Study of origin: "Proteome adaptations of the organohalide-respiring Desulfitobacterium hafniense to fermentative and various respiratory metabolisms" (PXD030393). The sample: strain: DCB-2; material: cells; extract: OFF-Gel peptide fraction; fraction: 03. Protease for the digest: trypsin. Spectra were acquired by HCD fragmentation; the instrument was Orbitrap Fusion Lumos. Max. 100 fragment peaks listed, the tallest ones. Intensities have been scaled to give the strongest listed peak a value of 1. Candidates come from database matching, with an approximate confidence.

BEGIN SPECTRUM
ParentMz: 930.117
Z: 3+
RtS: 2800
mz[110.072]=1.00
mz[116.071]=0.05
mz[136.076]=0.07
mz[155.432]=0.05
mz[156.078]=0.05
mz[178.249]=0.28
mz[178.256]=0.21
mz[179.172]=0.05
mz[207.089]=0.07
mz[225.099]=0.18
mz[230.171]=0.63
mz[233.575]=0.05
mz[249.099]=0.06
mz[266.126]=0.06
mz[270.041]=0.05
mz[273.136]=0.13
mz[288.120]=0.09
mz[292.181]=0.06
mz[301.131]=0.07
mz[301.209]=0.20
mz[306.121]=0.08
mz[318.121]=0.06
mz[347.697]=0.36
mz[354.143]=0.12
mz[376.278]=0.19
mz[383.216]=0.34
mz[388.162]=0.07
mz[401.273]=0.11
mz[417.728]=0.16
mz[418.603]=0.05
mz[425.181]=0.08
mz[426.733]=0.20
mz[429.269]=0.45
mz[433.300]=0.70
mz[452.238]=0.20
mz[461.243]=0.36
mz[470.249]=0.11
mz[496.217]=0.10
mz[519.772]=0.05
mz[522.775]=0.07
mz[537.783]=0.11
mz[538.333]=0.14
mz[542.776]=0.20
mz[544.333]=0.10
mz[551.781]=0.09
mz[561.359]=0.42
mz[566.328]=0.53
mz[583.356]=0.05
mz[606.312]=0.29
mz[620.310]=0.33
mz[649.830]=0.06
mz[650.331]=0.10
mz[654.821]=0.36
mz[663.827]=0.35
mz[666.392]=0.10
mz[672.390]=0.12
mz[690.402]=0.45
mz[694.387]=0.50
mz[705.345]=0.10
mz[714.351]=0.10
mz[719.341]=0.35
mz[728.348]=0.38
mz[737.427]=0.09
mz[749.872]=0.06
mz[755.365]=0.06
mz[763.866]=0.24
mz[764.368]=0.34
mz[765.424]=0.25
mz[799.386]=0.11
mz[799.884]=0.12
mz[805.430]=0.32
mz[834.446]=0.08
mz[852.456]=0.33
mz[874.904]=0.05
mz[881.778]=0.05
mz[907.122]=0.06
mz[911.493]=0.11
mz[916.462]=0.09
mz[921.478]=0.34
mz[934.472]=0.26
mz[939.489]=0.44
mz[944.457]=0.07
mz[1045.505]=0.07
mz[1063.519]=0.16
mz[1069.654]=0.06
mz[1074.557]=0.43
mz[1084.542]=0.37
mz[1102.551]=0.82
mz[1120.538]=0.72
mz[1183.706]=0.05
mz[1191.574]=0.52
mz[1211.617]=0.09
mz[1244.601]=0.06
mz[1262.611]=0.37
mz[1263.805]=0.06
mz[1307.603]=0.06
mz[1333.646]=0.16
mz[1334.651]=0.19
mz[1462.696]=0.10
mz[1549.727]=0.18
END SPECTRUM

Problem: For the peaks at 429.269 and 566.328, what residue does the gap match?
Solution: The observed gap, 137.059, agrees with the residue mass of histidine (H), 137.059.

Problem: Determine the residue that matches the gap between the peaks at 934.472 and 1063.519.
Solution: Between the peaks lies a gap of 129.047, matching glutamate (E), for which the residue mass is 129.043.

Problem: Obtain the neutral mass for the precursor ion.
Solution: With 1.00728 as the proton mass, (m/z − 1.00728) × 3 = 2787.329 Da.

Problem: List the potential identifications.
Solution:
* (tmt)-AQHQASSYHSEAAAGEEDEQGK(tmt) | 99%

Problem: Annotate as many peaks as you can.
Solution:
* 376.278 = y1
* 433.300 = y2
* 561.359 = y3
* 690.402 = y4
* 805.430 = y5
* 934.472 = y6
* 1063.519 = y7
* 1120.538 = y8
* 1191.574 = y9
* 1262.611 = y10
* 1333.646 = y11
* 1462.696 = y12
* 1549.727 = y13
* 301.209 = b1
* 429.269 = b2
* 566.328 = b3
* 694.387 = b4
* 347.697 = b4^2
* 765.424 = b5
* 383.216 = b5^2
* 852.456 = b6
* 426.733 = b6^2
* 939.489 = b7
* 470.249 = b7^2
* 1102.551 = b8
* 551.781 = b8^2
* 620.310 = b9^2
* 663.827 = b10^2
* 728.348 = b11^2
* 763.866 = b12^2
* 799.386 = b13^2
* 544.333 = y3-NH3
* 672.390 = y4-H2O
* 916.462 = y6-H2O
* 1045.505 = y7-H2O
* 1244.601 = y10-H2O
* 834.446 = b6-H2O
* 417.728 = b6-H2O^2
* 921.478 = b7-H2O
* 461.243 = b7-H2O^2
* 1084.542 = b8-H2O
* 542.776 = b8-H2O^2
* 654.821 = b10-H2O^2
* 719.341 = b11-H2O^2
* 401.273 = a2
* 538.333 = a3
* 666.392 = a4
* 737.427 = a5
* 911.493 = a7
* 1074.557 = a8
* 207.089 = int HS-H2O
* 225.099 = int HS
* 266.126 = int QH
* 273.136 = int YH-CO
* 288.120 = int SEA
* 301.131 = int YH
* 354.143 = int HSE
* 388.162 = int SYH
* 425.181 = int HSEA
* 110.072 = imm(H)
* 136.076 = imm(Y)
* 230.171 = tag ion
* 764.368 = b12^2 13C
* 799.884 = b13^2 13C
* 1334.651 = y11 13C